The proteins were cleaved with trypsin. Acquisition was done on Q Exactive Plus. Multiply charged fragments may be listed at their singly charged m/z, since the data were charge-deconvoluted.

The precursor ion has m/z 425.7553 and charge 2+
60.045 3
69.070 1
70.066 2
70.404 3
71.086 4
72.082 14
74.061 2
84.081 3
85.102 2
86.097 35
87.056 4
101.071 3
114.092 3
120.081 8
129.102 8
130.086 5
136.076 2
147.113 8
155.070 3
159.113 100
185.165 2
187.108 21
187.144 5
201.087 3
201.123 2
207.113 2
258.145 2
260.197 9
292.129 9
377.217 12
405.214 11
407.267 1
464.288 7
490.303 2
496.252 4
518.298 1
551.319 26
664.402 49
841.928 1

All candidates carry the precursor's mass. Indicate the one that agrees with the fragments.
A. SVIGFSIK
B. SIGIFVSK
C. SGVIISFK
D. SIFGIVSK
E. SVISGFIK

Pick E, SVISGFIK. Matched b and y ions stand at 5 for A, 4 for B, 1 for C, 4 for D and 7 for E.

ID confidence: 99%
Labelled peaks:
60.045  a1
72.082  Imm-V
84.081  Imm-K-NH3
86.097  Imm-L/I
120.081  Imm-F
129.102  y1-H2O
130.086  y1-NH3
147.113  y1
159.113  a2
187.108  b2
201.123  int IS
258.145  int ISG
260.197  y2
292.129  int SGF
405.214  int ISGF
407.267  y3
464.288  y4
551.319  y5
664.402  y6